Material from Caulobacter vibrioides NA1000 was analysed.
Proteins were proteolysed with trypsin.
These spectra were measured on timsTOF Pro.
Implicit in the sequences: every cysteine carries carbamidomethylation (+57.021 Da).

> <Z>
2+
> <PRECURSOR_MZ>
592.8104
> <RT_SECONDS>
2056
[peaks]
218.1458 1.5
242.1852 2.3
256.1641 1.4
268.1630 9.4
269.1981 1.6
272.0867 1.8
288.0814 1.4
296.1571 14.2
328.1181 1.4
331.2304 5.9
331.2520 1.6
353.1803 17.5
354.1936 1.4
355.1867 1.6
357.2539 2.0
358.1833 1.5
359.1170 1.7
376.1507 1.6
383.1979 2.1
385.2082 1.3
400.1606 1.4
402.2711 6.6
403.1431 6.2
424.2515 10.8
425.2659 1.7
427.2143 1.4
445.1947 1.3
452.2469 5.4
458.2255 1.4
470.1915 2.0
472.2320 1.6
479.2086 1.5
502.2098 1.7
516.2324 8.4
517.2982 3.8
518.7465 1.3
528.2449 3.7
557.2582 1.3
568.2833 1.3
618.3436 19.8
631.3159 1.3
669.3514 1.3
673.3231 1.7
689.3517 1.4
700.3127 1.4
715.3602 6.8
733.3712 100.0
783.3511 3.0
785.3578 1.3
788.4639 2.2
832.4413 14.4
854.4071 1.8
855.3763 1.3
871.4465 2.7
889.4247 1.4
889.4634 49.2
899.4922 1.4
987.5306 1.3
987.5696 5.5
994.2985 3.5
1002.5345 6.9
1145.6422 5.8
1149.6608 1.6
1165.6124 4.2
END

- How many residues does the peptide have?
  Number of residues: 12.

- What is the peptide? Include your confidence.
  (pyro)-QAIGVDTDALAK (almost certain)

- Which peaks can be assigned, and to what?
  733.3712 (y7) | 889.4634 (y9) | 618.3436 (y6) | 353.1803 (b4) | 832.4413 (y8) | 296.1571 (b3) | 424.2515 (a5) | 268.1630 (a3) | 1002.5345 (y10) | 715.3602 (y7-H2O) | 402.2711 (y4) | 403.1431 (internal DTDA) | 331.2304 (y3) | 452.2469 (b5) | 517.2982 (y5) | 783.3511 (b8) | 871.4465 (y9-H2O) | 358.1833 (y7-H2O^2) | 218.1458 (y2) | 256.1641 (internal ALA) | 385.2082 (internal IGVD)

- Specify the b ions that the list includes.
  b3, b4, b5 and b8.

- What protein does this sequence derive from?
  Parvulin-like PPIase (CCNA_01971, A0A0H3C975), residues 632 to 643.

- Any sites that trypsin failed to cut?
  None were missed.

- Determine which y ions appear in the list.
  y2, y3, y4, y5, y6, y7, y8, y9 and y10.